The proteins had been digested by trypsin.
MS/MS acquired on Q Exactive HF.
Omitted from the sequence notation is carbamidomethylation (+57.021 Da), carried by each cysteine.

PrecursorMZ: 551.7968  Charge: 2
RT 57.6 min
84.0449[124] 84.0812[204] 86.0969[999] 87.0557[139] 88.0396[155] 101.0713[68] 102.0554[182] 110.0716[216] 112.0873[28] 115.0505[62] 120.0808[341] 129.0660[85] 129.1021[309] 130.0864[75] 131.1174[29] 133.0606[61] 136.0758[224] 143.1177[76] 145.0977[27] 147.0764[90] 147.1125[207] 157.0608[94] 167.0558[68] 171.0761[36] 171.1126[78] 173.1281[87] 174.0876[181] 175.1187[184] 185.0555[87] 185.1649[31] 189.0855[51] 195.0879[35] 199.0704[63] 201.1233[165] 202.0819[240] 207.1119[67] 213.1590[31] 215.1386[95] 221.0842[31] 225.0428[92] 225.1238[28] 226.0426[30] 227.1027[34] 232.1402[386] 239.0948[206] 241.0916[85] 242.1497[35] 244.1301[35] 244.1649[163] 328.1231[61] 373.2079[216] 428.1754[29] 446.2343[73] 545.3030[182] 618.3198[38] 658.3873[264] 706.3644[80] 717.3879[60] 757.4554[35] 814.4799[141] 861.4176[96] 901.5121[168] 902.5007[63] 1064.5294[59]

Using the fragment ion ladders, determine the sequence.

The precursor at m/z 551.7968 with charge 2+ has a neutral mass of 1101.579 Da.

Take water plus a proton (19.018) as the start and read the y series from the C-terminus:
y1 175.1187: +156.1009 = R
y2 232.1402: +57.0215 = G
y4 446.2343: +214.0941 = a mass that would fit D + V
y5 545.3030: +99.0687 = V
y6 658.3873: +113.0843 = L/I
y7 757.4554: +99.0681 = V
y8 814.4799: +57.0245 = G
y9 901.5121: +87.0322 = S
Last y ion to whole peptide (MH+): 201.07 = a mass that would fit N + S

Together the steps give [201.07]SGVLV[214.0941]GR, with each open stretch written as its mass. Mass does not tell L from I, so L stands for either.

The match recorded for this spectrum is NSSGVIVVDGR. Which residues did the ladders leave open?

201.07 = NS (calculated 201.075)
214.0941 = VD (calculated 214.095)
The whole peptide comes to 1101.578 Da, against 1101.579 measured.

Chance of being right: 99%
Peak assignments: 86.0969 (imm L/I), 87.0557 (a1), 88.0396 (imm D), 112.0873 (imm R-NH3), 174.0876 (a2), 175.1187 (y1), 185.0555 (b2-NH3), 202.0819 (b2), 232.1402 (y2), 244.1301 (internal SGV), 328.1231 (b4-H2O), 428.1754 (b5-NH3), 446.2343 (y4), 545.3030 (y5), 658.3873 (y6), 757.4554 (y7), 814.4799 (y8), 901.5121 (y9)